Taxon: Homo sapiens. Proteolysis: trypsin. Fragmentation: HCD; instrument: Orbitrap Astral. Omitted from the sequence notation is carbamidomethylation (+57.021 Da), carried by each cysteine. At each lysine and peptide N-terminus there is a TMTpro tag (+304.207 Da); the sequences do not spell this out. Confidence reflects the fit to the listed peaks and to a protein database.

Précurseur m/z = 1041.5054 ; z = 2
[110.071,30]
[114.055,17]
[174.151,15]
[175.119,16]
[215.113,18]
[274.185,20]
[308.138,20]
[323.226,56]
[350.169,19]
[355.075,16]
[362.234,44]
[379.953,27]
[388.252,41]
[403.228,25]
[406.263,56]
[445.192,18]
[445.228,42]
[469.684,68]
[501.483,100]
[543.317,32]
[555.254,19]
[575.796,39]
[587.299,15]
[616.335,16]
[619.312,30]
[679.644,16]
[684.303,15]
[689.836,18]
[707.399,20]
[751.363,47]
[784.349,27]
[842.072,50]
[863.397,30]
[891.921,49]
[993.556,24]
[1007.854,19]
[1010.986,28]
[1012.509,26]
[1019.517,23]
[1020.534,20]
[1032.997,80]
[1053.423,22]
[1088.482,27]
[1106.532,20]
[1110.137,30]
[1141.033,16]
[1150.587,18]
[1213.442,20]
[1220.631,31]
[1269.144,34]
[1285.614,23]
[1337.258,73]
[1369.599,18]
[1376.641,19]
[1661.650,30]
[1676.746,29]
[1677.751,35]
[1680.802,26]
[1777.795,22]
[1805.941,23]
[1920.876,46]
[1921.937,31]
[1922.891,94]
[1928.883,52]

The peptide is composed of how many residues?
15 residues long.

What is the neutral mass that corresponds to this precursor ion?
Result 2080.996 Da; calc: (m/z − 1.00728) × 2.

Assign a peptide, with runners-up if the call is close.
1. THYSNIEANESEEVR: 99%

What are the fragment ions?
175.119 is y1, 274.185 is y2, 403.228 is y3, 619.312 is y5, 1376.641 is y12, 1676.746 is y14, 406.263 is b1, 543.317 is b2, 1020.534 is b6, 1220.631 is b8, 1032.997 is prec-NH3++, 110.071 is imm. H, 1677.751 is y14 M+1

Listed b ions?
b1, b2, b6 and b8.

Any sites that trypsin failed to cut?
Zero.

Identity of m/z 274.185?
m/z 274.185 is assigned as y2, that is, the last 2 residues (VR), charge 1+.